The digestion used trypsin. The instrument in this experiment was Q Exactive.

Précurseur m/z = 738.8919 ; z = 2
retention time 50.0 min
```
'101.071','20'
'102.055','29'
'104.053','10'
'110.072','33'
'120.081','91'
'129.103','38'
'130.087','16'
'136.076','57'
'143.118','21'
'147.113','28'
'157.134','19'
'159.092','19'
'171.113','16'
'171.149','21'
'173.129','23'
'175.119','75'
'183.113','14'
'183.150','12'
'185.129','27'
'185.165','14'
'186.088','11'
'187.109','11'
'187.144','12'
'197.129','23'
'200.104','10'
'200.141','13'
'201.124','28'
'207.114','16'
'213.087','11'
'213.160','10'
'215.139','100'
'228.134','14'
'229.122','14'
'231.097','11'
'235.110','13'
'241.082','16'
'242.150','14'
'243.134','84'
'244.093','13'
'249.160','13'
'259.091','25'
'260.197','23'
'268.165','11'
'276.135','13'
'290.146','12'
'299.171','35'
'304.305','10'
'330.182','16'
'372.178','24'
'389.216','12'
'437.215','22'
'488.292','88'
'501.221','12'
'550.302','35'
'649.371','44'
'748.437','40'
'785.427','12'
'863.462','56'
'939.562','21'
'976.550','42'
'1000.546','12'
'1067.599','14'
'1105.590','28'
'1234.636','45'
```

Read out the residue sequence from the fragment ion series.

The precursor sits at m/z 738.8919 with charge 2+, so the neutral mass is 1475.769 Da.

The y series is read from the C-terminus and starts from water plus a proton (19.018):
y1 175.119: +156.101 = R
y2 290.146: +115.027 = D
y3 437.215: +147.069 = F
y4 550.302: +113.087 = L/I
y5 649.371: +99.069 = V
y6 748.437: +99.066 = V
y7 863.462: +115.025 = D
y8 976.550: +113.088 = L/I
y9 1105.590: +129.040 = E
y10 1234.636: +129.046 = E
From the end of the y ladder to the whole peptide (MH+): 242.14 = possibly E + L/I, or K + N (order not shown)

The b ions, taken from the N-terminus, build up from a proton (1.007):
b2 243.134: +242.127 = possibly E + L/I, or K + N (order not shown)
b3 372.178: +129.044 = E
b4 501.221: +129.043 = E

These singly charged ions give only part of the sequence: <242.127>EELDVVLFDR. L = Leu or Ile.

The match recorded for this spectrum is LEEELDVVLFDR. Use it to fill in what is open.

- LE: calculated 242.127, observed 242.127
The whole peptide comes to 1475.751 Da, against 1475.769 measured.

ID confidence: 90%
Marked peaks: 215.139 [a2] | 120.081 [imm. F] | 243.134 [b2] | 175.119 [y1] | 863.462 [y7] | 1234.636 [y10] | 649.371 [y5] | 976.550 [y8] | 748.437 [y6] | 550.302 [y4] | 102.055 [imm. E] | 1105.590 [y9] | 259.091 [int. EE] | 372.178 [b3] | 437.215 [y3] | 241.082 [int. EE-H2O] | 185.165 [int. VL-CO] | 290.146 [y2] | 501.221 [b4] | 231.097 [int. EE-CO] | 213.160 [int. VL]